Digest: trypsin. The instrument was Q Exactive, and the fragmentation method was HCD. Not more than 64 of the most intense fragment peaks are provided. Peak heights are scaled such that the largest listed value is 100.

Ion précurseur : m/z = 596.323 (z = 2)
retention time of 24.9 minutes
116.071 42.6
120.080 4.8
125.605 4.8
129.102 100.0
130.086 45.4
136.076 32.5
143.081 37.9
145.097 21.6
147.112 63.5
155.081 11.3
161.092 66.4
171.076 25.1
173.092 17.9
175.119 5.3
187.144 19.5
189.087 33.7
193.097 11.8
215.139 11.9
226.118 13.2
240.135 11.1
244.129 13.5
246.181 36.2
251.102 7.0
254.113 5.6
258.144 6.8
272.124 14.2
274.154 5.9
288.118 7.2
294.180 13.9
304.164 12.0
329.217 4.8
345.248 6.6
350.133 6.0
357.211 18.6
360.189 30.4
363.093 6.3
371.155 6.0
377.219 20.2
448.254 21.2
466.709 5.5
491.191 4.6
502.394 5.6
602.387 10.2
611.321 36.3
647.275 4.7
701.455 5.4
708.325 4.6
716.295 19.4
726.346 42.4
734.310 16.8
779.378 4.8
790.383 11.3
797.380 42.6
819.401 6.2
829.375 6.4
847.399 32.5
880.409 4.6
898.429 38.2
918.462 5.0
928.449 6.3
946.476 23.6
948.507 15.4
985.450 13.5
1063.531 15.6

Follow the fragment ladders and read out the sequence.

The neutral mass calculated from the precursor m/z 596.323 and charge 2+ is 1190.631 Da.

The y-ion series, read from the C-terminus, with a start of 19.018 (water plus a proton):
y1 147.112: +128.094 = K
y2 246.181: +99.069 = V
y3 345.248: +99.067 = V
y(n) 602.387: +257.139 = a gap that may be E + K, or R + T (this step gives no order)
y(n) 701.455: +99.068 = V
y(n) 948.507: +247.052 = a gap that may be C(+57.02) + S (this step gives no order)
y(n) 1063.531: +115.024 = D
Gap from the last y ion to MH+: 128.11 = K

The b-ion series, read from the N-terminus, with a start of 1.007 (one proton):
b2 244.129: +243.122 = a gap that may be D + K, or R + S (this step gives no order)
b4 491.191: +247.062 = a gap that may be C(+57.02) + S (this step gives no order)
b(n) 647.275: +156.084 = a gap that may be R, or G + V (this step gives no order)
b(n) 734.310: +87.035 = S
b(n) 847.399: +113.089 = L/I
b(n) 946.476: +99.077 = V
Final b -> MH+ less water: 227.15 = a gap that may be A + R, or K + V (this step gives no order)

Given the precursor mass, the b ion at 647.275 and the y ion at 602.387 break bonds that are 57.02 apart: G

Sequence with mass gaps: KD[247.062]VGSLVVK. Mass does not tell L from I, so L stands for either.

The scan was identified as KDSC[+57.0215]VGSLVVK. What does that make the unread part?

The gap of 247.062 is SC[+57.0215], calculated 247.063.
The whole peptide comes to 1190.633 Da, against 1190.631 measured.

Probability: 99%
Matched peaks: 129.102 y1-H2O, 147.112 y1, 130.086 y1-NH3, 246.181 y2, 847.399 b8, 946.476 b9, 716.295 b7-H2O, 357.211 internal-VGSL, 734.310 b7, 1063.531 y10, 948.507 y9, 244.129 b2, 226.118 b2-H2O, 240.135 internal-GSL-H2O, 602.387 y6, 258.144 internal-GSL, 345.248 y3, 829.375 b8-H2O, 928.449 b9-H2O, 363.093 internal-DSC[+57.0215], 819.401 a8, 701.455 y7, 647.275 b6, 491.191 b4